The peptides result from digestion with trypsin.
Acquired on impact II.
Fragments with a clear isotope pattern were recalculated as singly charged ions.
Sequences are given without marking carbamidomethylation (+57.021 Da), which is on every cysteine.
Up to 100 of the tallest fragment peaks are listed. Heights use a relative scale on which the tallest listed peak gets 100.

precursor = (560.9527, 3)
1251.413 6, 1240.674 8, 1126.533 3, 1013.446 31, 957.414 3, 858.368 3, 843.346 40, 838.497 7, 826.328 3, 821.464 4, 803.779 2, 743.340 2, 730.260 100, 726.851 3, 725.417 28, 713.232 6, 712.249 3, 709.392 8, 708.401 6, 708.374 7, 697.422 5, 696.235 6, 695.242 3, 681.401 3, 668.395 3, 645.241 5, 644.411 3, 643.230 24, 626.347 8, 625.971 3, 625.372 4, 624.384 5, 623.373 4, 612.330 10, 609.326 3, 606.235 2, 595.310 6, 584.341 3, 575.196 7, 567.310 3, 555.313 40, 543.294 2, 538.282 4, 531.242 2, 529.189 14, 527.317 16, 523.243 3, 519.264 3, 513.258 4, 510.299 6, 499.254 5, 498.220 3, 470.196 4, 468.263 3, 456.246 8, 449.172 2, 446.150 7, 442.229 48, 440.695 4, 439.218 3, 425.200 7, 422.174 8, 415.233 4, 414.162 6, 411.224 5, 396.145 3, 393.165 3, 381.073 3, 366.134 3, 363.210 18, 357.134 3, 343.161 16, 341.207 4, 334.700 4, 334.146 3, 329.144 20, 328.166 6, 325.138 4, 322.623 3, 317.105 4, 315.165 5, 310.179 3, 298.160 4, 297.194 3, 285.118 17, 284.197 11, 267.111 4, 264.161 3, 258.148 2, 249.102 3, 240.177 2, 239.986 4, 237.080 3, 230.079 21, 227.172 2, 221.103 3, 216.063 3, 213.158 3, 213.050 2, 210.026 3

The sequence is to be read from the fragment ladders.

A neutral mass of 1679.836 Da follows from the precursor at m/z 560.9527 with charge 3+.

We read the y series from the C-terminus, starting from water plus a proton (19.018):
y2 285.118: +266.100 = a gap that could be E + H
y3 414.162: +129.044 = E
y4 529.189: +115.027 = D
y5 643.230: +114.041 = N
y6 730.260: +87.030 = S
y7 843.346: +113.086 = L/I
y9 1013.446: +170.100 = a gap that could be A + V, or G + L/I
y10 1126.533: +113.087 = L/I
Step from the final y ion to the whole peptide (MH+): 554.31 = an open gap

b ladder as read from the N-terminus, with a proton (1.007) as the base:
b2 213.158: +212.151 = a gap that could be L/I + V
b4 442.229: +229.071 = a gap that could be D + N
b5 555.313: +113.084 = L/I
b6 668.395: +113.082 = L/I
b7 725.417: +57.022 = G
b8 838.497: +113.080 = L/I

Together the steps give <gap 212.151><gap 229.071>LLGLLSNDE<gap 266.100>, with each open stretch written as its mass. L is written for L/I.

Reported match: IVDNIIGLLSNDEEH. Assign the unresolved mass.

- IV: calculated 212.152, observed 212.151
- DN: calculated 229.070, observed 229.071
- EH: calculated 266.102, observed 266.100
Whole peptide: calculated 1679.837 Da, measured 1679.836.

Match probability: 99%
Annotation: 730.260 = y6 | 442.229 = b4 | 555.313 = b5 | 843.346 = y7 | 1013.446 = y9 | 725.417 = b7 | 643.230 = y5 | 329.144 = VDN internal | 285.118 = y2 | 527.317 = a5 | 343.161 = DNI internal | 529.189 = y4 | 284.197 = IIG internal | 456.246 = DNII internal | 422.174 = y7^2+ | 446.150 = SNDE internal | 838.497 = b8 | 425.200 = b4-NH3 | 713.232 = y6-NH3 | 414.162 = y3 | 697.422 = a7 | 315.165 = LSN internal | 267.111 = y2-H2O | 538.282 = b5-NH3 | 821.464 = b8-NH3 | 310.179 = b3-H2O | 668.395 = b6 | 396.145 = y3-H2O | 213.158 = b2 | 498.220 = y9-H2O^2+ | 712.249 = y6-H2O | 826.328 = y7-NH3 | 1126.533 = y10 | 227.172 = II internal